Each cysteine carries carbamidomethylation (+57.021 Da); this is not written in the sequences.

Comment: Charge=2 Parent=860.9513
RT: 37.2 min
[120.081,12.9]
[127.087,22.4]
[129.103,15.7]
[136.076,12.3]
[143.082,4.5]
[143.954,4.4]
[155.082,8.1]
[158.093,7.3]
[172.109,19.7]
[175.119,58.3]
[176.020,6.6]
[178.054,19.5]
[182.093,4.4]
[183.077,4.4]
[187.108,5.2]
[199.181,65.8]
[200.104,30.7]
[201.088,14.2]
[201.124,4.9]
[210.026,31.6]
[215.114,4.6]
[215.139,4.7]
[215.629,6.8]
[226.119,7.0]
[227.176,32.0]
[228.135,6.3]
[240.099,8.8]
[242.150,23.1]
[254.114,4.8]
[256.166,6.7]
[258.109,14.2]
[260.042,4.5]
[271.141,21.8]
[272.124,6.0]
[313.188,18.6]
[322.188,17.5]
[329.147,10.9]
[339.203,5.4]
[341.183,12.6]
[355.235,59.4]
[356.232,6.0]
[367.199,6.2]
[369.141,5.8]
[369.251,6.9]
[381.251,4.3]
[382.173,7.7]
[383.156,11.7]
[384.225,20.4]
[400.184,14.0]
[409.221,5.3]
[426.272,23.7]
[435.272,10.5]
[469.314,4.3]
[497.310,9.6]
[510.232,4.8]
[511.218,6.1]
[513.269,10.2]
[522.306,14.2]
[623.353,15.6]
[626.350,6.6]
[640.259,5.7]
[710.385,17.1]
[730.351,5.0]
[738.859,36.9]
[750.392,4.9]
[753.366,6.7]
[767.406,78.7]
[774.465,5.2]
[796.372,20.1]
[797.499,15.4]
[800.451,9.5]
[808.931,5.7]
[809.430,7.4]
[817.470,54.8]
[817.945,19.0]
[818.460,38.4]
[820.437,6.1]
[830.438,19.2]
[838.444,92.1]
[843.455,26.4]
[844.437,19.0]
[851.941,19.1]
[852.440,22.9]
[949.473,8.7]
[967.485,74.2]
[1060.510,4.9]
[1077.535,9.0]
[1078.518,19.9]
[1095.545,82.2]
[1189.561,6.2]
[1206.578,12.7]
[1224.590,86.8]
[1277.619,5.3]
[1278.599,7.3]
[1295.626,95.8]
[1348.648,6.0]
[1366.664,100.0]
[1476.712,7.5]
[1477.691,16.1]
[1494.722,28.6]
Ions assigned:
175.119 → y1 +R
322.188 → y2 +F
435.272 → y3 +L
522.306 → y4 +S
623.353 → y5 +T
710.385 → y6 +S
767.406 → y7 +G
838.444 → y8 +A
967.485 → y9 +E
1095.545 → y10 +Q
1224.590 → y11 +E
1295.626 → y12 +A
1366.664 → y13 +A
1494.722 → y14 +Q
227.176 → b2 +II
355.235 → b3 +Q
426.272 → b4 +A
497.310 → b5 +A
626.350 → b6 +E
158.093 → y1-NH3
820.437 → y8-H2O
949.473 → y9-H2O
1077.535 → y10-H2O
1078.518 → y10-NH3
1206.578 → y11-H2O
1277.619 → y12-H2O
1278.599 → y12-NH3
1348.648 → y13-H2O
1476.712 → y14-H2O
1477.691 → y14-NH3
738.859 → y14-H2O²⁺
199.181 → a2
469.314 → a5
851.941 → precursor-H2O²⁺
852.440 → precursor-NH3²⁺
143.082 → int AA
172.109 → int QA-CO
183.077 → int AE-H2O
200.104 → int QA
201.088 → int AE
201.124 → int SL
240.099 → int EQ-H2O
242.150 → int IQ
254.114 → int AAE-H2O
258.109 → int EQ
271.141 → int QAA
272.124 → int AAE
313.188 → int IQA
329.147 → int AEQ
384.225 → int IQAA
400.184 → int QAAE
120.081 → imm. F
Peptide candidates:
1. IIQAAEQEAGSTSLFR (prob. 0.99)
Theoretical neutral mass: 1719.8792 Da
Mass error: +5.2 ppm
Intensity explained: 72%
Protein match: Pyruvate kinase (pykA, A0A0S4L0Q2)
Location: 341-356
Taxon: Candidatus Nitrospira
Precursor neutral mass: 1719.888 Da
Residues whose order the peaks leave open: none

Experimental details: Biological source: Candidatus Nitrospira inopinata. Protease: trypsin. Mass spectrometer: Q Exactive HF. Fragmentation method: HCD.